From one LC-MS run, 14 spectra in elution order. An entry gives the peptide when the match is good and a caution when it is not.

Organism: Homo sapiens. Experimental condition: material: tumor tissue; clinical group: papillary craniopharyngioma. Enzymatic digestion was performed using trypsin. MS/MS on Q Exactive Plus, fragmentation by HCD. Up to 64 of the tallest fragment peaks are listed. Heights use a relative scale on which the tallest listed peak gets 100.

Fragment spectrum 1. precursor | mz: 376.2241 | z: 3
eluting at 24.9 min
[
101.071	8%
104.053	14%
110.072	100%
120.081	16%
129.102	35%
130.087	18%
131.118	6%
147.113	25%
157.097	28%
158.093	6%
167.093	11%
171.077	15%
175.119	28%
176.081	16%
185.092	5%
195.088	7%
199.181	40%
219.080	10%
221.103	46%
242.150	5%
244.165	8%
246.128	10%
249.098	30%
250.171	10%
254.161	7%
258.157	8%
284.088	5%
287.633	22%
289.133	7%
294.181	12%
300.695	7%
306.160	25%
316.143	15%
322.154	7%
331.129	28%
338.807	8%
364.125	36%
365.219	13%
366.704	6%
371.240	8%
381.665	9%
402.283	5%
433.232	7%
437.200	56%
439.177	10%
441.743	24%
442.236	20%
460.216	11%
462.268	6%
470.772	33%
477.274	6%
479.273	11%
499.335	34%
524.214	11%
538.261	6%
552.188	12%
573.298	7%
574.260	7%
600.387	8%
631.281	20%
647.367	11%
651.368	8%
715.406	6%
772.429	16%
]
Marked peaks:
mz,ion
199.181,a2
129.102,y1-18
499.335,y4
147.113,y1
441.743,y8-18^2
442.236,y8-17^2
130.087,y1-17
772.429,y7
250.171,y4^2
600.387,y5
101.071,immonium Q
300.695,y5^2
715.406,y6
402.283,y3
Candidate: LLQGDTPVRK
Confidence in the match: 99%

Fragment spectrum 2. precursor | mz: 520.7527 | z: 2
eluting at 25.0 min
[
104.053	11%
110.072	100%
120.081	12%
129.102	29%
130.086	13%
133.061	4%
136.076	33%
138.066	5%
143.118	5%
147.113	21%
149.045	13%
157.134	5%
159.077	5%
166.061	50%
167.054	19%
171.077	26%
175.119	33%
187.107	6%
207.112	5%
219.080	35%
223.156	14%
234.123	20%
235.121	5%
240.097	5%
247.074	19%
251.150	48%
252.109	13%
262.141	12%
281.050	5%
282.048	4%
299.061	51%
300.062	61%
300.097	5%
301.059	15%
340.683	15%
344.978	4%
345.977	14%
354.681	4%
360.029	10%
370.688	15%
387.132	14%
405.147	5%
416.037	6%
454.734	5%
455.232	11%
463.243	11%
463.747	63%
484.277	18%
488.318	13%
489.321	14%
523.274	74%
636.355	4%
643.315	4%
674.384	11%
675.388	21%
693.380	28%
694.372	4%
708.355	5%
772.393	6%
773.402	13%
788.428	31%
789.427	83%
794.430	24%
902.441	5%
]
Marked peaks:
mz,ion
110.072,immonium H
523.274,y4
219.080,a2
175.119,y1
693.380,y6
794.430,y7
247.074,b2
387.132,b4-18
262.141,y4^2
463.243,y8^2
104.053,immonium M
405.147,b4
636.355,y5
Candidate: DMTGLPHNR
Confidence in the match: 99%

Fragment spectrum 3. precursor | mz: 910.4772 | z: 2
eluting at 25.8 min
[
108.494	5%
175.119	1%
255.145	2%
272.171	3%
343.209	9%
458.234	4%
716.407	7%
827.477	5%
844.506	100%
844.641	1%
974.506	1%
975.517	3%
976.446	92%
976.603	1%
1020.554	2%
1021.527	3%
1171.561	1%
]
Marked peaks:
mz,ion
844.506,y7
976.446,b8
716.407,y12^2
827.477,y7-17
175.119,y1
Candidate: VC(+57.02)EETFIPGQSLKRR
Confidence in the match: 60%
Other contenders: RVVM(+15.99)LTMEERVTSPR [5%]
The fragments do not clearly separate these candidates.

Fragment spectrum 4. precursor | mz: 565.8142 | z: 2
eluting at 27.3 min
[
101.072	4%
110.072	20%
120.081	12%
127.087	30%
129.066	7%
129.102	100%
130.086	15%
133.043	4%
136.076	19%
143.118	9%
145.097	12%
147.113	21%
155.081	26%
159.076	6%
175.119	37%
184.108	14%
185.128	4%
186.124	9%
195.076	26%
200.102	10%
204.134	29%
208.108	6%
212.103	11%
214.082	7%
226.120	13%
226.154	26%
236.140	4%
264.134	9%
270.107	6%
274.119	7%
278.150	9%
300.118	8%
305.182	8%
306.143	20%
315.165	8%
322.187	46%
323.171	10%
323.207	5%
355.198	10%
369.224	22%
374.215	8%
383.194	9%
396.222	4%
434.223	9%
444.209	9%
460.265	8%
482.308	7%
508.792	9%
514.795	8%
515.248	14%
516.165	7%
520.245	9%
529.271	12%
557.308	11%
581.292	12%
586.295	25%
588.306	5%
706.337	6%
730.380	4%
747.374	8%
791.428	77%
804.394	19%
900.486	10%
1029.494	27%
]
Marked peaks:
mz,ion
129.102,y1-18
791.428,y7
322.187,b3-18
204.134,y2
195.076,b2-17
147.113,y1
130.086,y1-17
184.108,a2
581.292,y5
120.081,immonium F
212.103,b2
323.171,b3-17
508.792,y9^2
434.223,y4
186.124,y2-18
460.265,y8^2
315.165,y3-18
588.306,int PIFTE
323.207,int PKP
396.222,y7^2
Candidate: NPKPIFTEGK
Confidence in the match: 99%

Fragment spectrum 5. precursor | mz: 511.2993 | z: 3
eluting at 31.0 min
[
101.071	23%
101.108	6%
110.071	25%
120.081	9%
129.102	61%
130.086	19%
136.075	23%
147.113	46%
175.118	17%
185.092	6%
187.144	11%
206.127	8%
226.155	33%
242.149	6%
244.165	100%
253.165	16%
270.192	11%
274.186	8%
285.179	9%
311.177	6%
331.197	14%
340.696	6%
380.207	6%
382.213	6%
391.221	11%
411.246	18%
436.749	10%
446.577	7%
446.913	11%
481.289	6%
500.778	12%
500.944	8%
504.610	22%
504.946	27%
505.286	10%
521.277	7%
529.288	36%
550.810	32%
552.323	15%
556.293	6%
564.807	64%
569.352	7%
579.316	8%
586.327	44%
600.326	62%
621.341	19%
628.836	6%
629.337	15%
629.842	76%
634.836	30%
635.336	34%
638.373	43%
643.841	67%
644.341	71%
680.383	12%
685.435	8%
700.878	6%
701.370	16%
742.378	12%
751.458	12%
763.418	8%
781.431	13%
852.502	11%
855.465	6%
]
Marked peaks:
mz,ion
638.373,y5
110.071,immonium H
101.071,immonium Q
621.341,y5-17
411.246,y3
175.118,y1
253.165,b2-17
552.323,b6
781.431,b8
751.458,y6
680.383,b7
852.502,y7
270.192,b2
391.221,b8^2
206.127,y3^2
274.186,y2
763.418,b8-18
340.696,b7^2
311.177,y5-17^2
481.289,b5
382.213,b8-18^2
Candidate: LRPGGAQTLQVHVR
Confidence in the match: 99%

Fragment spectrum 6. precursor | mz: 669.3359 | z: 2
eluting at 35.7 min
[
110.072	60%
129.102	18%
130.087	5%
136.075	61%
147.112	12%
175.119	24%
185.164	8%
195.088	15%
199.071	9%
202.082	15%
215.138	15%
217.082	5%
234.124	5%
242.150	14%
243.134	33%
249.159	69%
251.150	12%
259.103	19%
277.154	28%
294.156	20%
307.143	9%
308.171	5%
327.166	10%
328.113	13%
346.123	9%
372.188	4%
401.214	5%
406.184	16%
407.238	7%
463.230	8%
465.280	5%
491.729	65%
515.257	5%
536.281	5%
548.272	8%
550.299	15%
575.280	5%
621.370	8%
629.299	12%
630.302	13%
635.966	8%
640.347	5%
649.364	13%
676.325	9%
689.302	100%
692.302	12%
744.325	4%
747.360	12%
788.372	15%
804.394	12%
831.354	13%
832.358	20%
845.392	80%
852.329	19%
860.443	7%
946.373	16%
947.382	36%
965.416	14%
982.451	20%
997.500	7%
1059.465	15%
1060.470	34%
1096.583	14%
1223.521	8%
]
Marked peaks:
mz,ion
689.302,y6
845.392,y8
491.729,y9^2
110.072,immonium H
243.134,b2
175.119,y1
294.156,int HGV
982.451,y9
406.184,y3
195.088,int HG
550.299,b5
788.372,y7
215.138,a2
965.416,y9-17
649.364,b6
251.150,int IH
621.370,a6
548.272,y10^2
407.238,int IHGV
308.171,int IHG
Candidate: IEIHGVPADC(+57.02)AR
Confidence in the match: 99%

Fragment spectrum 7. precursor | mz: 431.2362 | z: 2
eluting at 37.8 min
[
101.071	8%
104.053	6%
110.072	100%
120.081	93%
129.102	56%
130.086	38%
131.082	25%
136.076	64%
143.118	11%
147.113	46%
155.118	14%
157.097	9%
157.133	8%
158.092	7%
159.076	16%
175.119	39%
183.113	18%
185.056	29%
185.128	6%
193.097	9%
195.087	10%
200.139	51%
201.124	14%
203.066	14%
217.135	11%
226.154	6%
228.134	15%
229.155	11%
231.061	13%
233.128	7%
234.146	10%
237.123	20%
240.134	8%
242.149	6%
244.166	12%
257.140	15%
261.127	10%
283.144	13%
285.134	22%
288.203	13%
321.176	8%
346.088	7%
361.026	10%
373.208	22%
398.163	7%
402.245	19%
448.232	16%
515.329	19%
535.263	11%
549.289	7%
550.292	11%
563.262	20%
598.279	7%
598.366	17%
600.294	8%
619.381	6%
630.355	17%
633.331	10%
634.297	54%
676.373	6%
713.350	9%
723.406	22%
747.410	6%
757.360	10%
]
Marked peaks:
mz,ion
110.072,immonium H
120.081,immonium F
129.102,y1-18
147.113,y1
130.086,y1-17
285.134,b2
257.140,a2
229.155,y2-17
398.163,b3-18
598.279,b5-18
104.053,immonium M
Candidate: HFMLSVK
Confidence in the match: 65%

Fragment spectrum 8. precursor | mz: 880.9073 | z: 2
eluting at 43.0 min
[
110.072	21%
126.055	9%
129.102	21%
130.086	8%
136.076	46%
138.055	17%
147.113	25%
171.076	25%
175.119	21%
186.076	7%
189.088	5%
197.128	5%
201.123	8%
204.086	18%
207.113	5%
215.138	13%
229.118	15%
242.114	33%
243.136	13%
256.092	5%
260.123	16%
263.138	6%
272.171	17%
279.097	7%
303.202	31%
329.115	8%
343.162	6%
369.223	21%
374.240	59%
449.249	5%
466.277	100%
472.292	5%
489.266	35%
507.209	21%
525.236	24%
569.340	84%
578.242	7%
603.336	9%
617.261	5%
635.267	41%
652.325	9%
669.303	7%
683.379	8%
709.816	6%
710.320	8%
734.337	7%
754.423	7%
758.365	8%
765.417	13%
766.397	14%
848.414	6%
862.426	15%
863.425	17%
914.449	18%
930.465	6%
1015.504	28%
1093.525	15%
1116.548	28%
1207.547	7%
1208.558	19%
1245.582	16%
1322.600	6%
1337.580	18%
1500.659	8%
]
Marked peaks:
mz,ion
569.340,y5
1116.548,y10
1015.504,y9
175.119,y1
914.449,y8
1245.582,y11
243.136,b2
215.138,a2
1500.659,y14-18
683.379,y6
754.423,y7
472.292,y4
Candidate: LEGSEETTC(+57.02)ANPPSLR
Confidence in the match: 99%

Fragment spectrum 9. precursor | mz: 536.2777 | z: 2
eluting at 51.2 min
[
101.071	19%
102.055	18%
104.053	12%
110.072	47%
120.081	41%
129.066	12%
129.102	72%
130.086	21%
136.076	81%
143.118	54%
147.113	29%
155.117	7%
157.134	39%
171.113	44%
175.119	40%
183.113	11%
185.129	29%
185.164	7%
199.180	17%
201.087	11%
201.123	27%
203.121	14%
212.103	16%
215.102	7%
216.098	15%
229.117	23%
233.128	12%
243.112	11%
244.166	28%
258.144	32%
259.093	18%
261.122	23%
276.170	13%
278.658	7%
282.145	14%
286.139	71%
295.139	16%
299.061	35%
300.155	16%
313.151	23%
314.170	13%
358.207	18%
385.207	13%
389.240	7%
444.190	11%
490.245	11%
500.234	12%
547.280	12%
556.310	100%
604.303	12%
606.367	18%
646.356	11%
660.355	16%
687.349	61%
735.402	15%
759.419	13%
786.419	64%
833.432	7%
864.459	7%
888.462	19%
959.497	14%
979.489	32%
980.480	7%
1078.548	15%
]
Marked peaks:
mz,ion
556.310,y5
129.102,y1-18
286.139,b3
786.419,y7
687.349,y6
258.144,a3
147.113,y1
244.166,y2
313.151,int PTN
130.086,y1-17
358.207,y3
295.139,int PTN-18
385.207,b4
104.053,immonium M
444.190,int MPTN
278.658,y5^2
Candidate: DGIVMPTNPK
Confidence in the match: 99%
Probable co-eluting peptide: LAEVEAALEK (2+, m/z 536.80): b2 185.129, b3 314.170, y3 389.240, y6 660.355, y7 759.419, y8 888.462

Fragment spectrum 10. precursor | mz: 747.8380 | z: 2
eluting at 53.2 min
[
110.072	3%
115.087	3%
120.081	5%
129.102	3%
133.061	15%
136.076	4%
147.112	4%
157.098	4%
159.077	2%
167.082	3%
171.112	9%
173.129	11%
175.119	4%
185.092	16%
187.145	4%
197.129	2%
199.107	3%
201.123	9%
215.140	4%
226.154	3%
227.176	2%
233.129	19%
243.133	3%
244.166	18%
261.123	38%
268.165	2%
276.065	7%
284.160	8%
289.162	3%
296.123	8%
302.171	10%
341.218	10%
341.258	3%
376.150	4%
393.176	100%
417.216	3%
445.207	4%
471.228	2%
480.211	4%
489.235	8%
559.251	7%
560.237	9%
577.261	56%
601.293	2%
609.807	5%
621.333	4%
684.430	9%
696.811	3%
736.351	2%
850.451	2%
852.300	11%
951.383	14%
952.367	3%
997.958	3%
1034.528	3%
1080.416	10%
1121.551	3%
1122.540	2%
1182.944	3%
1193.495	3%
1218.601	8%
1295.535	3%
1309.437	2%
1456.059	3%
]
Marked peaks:
mz,ion
951.383,y7
852.300,y6
173.129,a2
1080.416,y8
302.171,b3
201.123,b2
284.160,b3-18
175.119,y1
289.162,y2
1193.495,y9
Candidate: SLTLEVC(+57.02)QC(+57.02)DNR
Confidence in the match: 99%

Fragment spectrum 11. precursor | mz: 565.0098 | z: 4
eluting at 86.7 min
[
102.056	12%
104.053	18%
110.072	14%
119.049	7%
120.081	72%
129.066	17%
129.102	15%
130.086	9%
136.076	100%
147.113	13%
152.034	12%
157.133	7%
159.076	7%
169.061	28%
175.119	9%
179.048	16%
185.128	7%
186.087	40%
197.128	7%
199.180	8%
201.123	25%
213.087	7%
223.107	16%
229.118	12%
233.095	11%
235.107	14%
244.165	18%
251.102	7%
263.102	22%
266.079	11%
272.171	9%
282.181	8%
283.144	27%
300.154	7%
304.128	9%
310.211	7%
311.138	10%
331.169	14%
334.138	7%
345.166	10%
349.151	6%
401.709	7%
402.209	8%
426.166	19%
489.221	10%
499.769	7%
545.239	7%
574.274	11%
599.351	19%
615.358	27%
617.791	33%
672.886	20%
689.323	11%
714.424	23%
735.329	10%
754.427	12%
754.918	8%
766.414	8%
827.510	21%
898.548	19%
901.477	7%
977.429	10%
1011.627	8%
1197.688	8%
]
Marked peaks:
mz,ion
136.076,immonium Y
120.081,immonium F
617.791,y11^2
283.144,a2
426.166,b3
244.165,y2
129.102,y1-18
110.072,immonium H
147.113,y1
574.274,y10^2
977.429,y8
735.329,y6
489.221,y8^2
311.138,b2
130.086,y1-17
Candidate: YFDFLSSYSAVNQGHC(+57.02)HPK
Confidence in the match: 90%

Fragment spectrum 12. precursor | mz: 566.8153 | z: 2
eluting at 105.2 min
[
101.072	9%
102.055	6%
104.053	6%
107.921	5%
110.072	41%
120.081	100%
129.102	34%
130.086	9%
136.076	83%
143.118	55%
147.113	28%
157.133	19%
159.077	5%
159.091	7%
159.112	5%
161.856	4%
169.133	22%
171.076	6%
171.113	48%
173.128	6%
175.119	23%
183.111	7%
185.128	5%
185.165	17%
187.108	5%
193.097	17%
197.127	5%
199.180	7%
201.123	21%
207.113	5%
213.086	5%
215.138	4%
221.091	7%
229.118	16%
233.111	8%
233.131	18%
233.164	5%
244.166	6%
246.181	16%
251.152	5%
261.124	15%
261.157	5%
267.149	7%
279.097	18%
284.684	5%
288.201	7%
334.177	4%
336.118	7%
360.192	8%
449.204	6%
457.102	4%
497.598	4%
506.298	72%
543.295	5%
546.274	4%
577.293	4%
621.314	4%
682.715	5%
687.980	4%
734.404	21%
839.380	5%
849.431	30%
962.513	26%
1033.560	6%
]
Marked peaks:
mz,ion
136.076,immonium Y
506.298,y4
143.118,a2
171.113,b2
129.102,y1-18
849.431,y7
147.113,y1
962.513,y8
201.123,int LD-28
734.404,y6
157.133,int AL-28
229.118,int LD
246.181,y2
261.124,int PY
130.086,y1-17
360.192,int PYV
1033.560,y9
185.128,int AL
213.086,int DP
621.314,y5
Candidate: VALDLDPYVK
Confidence in the match: 99%

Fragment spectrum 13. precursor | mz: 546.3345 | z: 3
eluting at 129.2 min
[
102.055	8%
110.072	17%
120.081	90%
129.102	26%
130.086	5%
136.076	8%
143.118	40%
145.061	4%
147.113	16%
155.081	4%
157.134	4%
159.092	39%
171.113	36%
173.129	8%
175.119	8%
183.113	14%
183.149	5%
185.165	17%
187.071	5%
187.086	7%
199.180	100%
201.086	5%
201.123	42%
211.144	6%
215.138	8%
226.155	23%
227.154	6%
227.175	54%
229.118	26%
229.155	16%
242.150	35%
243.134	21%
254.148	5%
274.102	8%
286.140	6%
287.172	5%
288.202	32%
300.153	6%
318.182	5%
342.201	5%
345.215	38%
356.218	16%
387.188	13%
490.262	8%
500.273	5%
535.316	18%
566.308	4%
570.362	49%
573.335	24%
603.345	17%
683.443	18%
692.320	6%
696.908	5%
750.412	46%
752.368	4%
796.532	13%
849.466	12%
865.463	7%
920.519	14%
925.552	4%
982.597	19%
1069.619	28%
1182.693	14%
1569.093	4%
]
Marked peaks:
mz,ion
199.180,a2
227.175,b2
570.362,y5
345.215,y3
1069.619,y10
129.102,y1-18
982.597,y9
683.443,y6
535.316,y10^2
147.113,y1
356.218,b3
1182.693,y11
796.532,y7
387.188,int LSGE
274.102,int SGE
102.055,immonium E
300.153,int GEI
130.086,y1-17
696.908,y13-18^2
342.201,int LEV
Candidate: LLEVLSGEILPKPTK
Confidence in the match: 99%

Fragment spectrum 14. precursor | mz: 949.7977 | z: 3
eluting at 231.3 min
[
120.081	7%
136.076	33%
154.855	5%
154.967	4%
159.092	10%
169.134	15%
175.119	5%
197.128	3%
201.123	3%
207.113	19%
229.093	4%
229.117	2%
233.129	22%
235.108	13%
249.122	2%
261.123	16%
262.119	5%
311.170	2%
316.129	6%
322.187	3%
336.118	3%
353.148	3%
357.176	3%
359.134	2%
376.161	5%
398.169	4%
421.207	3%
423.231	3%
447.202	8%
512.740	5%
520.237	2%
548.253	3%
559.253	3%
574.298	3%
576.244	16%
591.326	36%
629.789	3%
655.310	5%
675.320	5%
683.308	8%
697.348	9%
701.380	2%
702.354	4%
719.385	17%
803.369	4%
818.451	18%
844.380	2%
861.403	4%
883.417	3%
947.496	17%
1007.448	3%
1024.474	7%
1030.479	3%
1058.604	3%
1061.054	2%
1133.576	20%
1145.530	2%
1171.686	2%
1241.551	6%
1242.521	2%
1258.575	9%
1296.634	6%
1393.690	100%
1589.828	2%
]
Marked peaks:
mz,ion
1393.690,y11
591.326,y5
136.076,immonium Y
233.129,int PY-28
1133.576,y9
207.113,a2
818.451,y7
719.385,y6
947.496,y8
261.123,int PY
576.244,int PYWE
169.134,int PV-28
235.108,b2
159.092,immonium W
697.348,y11^2
447.202,int PYW
120.081,immonium F
1296.634,y10
316.129,int WE
262.119,int FN
376.161,int FNN
175.119,y1
803.369,int PYWEVQ
702.354,y6-17
229.093,int NN
398.169,b3
574.298,y5-17
423.231,y3
322.187,y2
201.123,int IS
357.176,int EVQ
197.128,int PV
701.380,y6-18
249.122,int TF
311.170,int NPV
229.117,int EV
Candidate: AYYNGISLFNNPVPYWEVQPATFR picked at isotope +1
Confidence in the match: 90%